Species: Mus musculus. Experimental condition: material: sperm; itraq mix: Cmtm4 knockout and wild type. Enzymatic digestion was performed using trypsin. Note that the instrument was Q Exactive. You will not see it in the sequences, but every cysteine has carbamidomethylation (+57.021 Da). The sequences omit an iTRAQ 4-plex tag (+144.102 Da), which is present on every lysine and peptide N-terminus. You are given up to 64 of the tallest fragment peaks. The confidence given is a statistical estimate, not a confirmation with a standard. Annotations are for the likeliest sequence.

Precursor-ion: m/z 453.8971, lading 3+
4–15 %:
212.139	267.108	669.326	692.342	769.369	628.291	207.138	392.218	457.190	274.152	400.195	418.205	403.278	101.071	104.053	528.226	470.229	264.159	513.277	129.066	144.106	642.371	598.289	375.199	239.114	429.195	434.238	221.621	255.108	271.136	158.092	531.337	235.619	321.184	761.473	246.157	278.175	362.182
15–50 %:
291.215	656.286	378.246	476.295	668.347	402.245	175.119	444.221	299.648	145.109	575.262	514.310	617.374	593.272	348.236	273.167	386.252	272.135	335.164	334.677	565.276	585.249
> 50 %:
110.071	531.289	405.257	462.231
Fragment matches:
110.07  imm(H)
531.29  y4
462.23  b3
668.35  y5
402.25  y3
175.12  y1
444.22  b3-H2O
145.11  whole tag
575.26  b4-H2O
593.27  b4
272.14  y2-NH3
334.68  y5++
565.28  a4
267.11  int HE
692.34  b5
274.15  b1
104.05  imm(M)
513.28  y4-H2O
375.20  b2
239.11  int HE-CO
434.24  a3
158.09  y1-NH3
246.16  a1
Leading candidate: ETSMVHELNR (confident, 99%)
Mods: only the fixed ones
Formula: C53[13C]3H94N17[15N]O19S
Calculated mass: 1358.6734 Da
Share of listed intensity explained: 47%
Cleavages seen: 8 of 9
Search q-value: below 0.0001
Protein match: Protein transport protein Sec61 subunit alpha isoform 1 (Sec61a1, P61620)
Location: 406-415
Organism: Mus musculus
Measured neutral mass: 1358.669 Da